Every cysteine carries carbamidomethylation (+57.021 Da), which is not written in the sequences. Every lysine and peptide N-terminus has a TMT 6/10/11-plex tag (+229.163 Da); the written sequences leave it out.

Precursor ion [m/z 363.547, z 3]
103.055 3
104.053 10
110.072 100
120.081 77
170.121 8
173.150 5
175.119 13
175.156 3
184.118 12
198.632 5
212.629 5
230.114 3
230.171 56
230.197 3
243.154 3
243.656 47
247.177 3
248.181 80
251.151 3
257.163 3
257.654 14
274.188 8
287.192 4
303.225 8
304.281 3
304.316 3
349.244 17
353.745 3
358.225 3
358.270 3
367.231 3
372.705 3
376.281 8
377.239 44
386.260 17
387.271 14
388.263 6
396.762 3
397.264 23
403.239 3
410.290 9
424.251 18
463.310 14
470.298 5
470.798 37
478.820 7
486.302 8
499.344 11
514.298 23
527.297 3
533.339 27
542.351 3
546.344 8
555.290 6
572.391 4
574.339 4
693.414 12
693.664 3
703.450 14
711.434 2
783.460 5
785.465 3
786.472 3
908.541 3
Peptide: HGMFLVR, 0.95
Elemental formula: C47[13C]4H82N13[15N]O10S | Theoretical neutral mass: 1087.6164 Da | Explained intensity: 38% | Bonds covered: 6 of 6 | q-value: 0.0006 | Protein match: Crk-like protein (Crkl, Q5U2U2) | Position in protein: 33-39 | Protein's organism: Rattus norvegicus | Residues the ladder does not order: none
Labelled peaks: 175.12 -> y1, 274.19 -> y2, 387.27 -> y3, 367.23 -> b1, 184.12 -> b1 2+, 424.25 -> b2, 212.63 -> b2 2+, 555.29 -> b3, 257.16 -> y2-NH3, 527.30 -> a3, 104.05 -> imm(M), 110.07 -> imm(H), 120.08 -> imm(F), 230.17 -> whole tag

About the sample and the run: Sample origin: Rattus norvegicus. Recorded for this sample: material: adenohypophysis; multiplexed conditions: negative control and GnRH (gonadorelin) treated. Proteolytic enzyme: trypsin. Fragmentation was carried out by HCD, with Q Exactive HF as the instrument.